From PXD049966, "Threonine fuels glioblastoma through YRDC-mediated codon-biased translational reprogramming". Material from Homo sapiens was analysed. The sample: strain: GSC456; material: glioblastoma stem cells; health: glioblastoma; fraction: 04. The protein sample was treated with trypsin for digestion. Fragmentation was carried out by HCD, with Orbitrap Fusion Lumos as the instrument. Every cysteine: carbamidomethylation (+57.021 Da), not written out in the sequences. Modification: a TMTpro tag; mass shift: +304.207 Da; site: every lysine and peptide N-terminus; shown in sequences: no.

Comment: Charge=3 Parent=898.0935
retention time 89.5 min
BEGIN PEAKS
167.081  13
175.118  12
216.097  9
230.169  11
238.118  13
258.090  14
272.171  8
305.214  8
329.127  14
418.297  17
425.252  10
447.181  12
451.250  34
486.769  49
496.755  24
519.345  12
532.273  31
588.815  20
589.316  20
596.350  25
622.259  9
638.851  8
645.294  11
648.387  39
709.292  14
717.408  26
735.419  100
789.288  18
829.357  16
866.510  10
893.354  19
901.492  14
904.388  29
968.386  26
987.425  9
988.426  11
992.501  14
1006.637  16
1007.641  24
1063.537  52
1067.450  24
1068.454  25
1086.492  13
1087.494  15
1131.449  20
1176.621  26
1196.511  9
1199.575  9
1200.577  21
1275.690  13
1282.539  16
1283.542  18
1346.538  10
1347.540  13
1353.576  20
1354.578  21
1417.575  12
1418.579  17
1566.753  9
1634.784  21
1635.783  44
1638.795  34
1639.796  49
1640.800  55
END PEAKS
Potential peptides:
  LTESPCALVASQYGW[Oxidation]SGNM[Oxidation]ER (prob. 75%)
  another sequence or form (prob. 25%)
Precursor neutral mass: 2691.259 Da
Peak identities:
BEGIN PEAKS
167.081  13 [unknown]
175.118  12 [y1]
216.097  9 [unknown]
230.169  11 [unknown]
238.118  13 [unknown]
258.090  14 [unknown]
272.171  8 [unknown]
305.214  8 [whole tag]
329.127  14 [int PCA]
418.297  17 [b1]
425.252  10 [unknown]
447.181  12 [y7-H2O²⁺]
451.250  34 [unknown]
486.769  49 [unknown]
496.755  24 [unknown]
519.345  12 [b2]
532.273  31 [unknown]
588.815  20 [unknown]
589.316  20 [unknown]
596.350  25 [unknown]
622.259  9 [y5]
638.851  8 [unknown]
645.294  11 [y6-CH4SO]
648.387  39 [b3]
709.292  14 [y6]
717.408  26 [b4-H2O]
735.419  100 [b4]
789.288  18 [unknown]
829.357  16 [unknown]
866.510  10 [unknown]
893.354  19 [y7-H2O]
901.492  14 [unknown]
904.388  29 [y8-CH4SO]
968.386  26 [y8]
987.425  9 [unknown]
988.426  11 [unknown]
992.501  14 [b6]
1006.637  16 [unknown]
1007.641  24 [unknown]
1063.537  52 [b7]
1067.450  24 [y9-CH4SO]
1068.454  25 [y9-CH4SO 13C]
1086.492  13 [unknown]
1087.494  15 [unknown]
1131.449  20 [y9]
1176.621  26 [b8]
1196.511  9 [unknown]
1199.575  9 [unknown]
1200.577  21 [unknown]
1275.690  13 [b9]
1282.539  16 [y11-CH4SO]
1283.542  18 [y11-CH4SO 13C]
1346.538  10 [y11]
1347.540  13 [y11 13C]
1353.576  20 [y12-CH4SO]
1354.578  21 [y12-CH4SO 13C]
1417.575  12 [y12]
1418.579  17 [y12 13C]
1566.753  9 [unknown]
1634.784  21 [unknown]
1635.783  44 [unknown]
1638.795  34 [unknown]
1639.796  49 [unknown]
1640.800  55 [unknown]
END PEAKS